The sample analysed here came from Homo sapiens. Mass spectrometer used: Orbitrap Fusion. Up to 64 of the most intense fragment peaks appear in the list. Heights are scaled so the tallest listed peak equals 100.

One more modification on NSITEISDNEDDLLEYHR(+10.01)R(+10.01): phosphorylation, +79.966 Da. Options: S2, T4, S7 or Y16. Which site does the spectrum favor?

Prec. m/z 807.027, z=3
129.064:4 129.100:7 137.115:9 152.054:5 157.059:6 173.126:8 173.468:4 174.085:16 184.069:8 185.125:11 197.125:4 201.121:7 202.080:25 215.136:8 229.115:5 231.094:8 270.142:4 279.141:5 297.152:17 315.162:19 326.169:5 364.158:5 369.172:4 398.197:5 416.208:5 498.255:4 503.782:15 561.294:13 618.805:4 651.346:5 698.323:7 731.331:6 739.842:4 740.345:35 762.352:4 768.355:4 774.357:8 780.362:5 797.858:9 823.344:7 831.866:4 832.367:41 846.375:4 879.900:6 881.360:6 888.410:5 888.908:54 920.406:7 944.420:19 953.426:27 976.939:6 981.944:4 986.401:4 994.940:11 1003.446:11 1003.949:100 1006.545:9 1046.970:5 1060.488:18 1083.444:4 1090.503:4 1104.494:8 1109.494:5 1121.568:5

S7 fits b(4) at 416.208 and y(13)++ at 881.360; the alternative, T4, fails to. b(2) at 202.080, b(3) at 315.162 and y(13)++ at 881.360 will fit S7 but will not fit S2. When tested against y(7)++ at 503.782, y(8)++ at 561.294 and y(11)++ at 740.345, the placement at S7 holds and the placement at Y16 does not. The modification is placed on S7, which gives NSITEIS(+79.97)DNEDDLLEYHR(+10.01)R(+10.01).

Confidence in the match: 99%
Peak labels: 1003.949 is y(16)-H3PO4++, 888.908 is y(14)-H3PO4++, 832.367 is y(13)-H3PO4++, 740.345 is y(11)++, 953.426 is y(15)-H3PO4++, 202.080 is b(2), 315.162 is b(3), 1060.488 is y(17)-H3PO4++, 297.152 is b(3)-H2O, 174.085 is a(2), 503.782 is y(7)++, 561.294 is y(8)++, 185.125 is y(1), 797.858 is y(12)++, 1006.545 is y(7), 173.126 is int(SI-CO), 215.136 is int(IT), 774.357 is p-H3PO4+++, 231.094 is int(TE), 184.069 is b(2)-H2O, 201.121 is int(SI), 881.360 is y(13)++, 651.346 is y(4), 229.115 is int(DL), 1121.568 is y(8), 1109.494 is y(17)++, 416.208 is b(4), 398.197 is b(4)-H2O, 197.125 is int(IT-H2O), 618.805 is y(9)++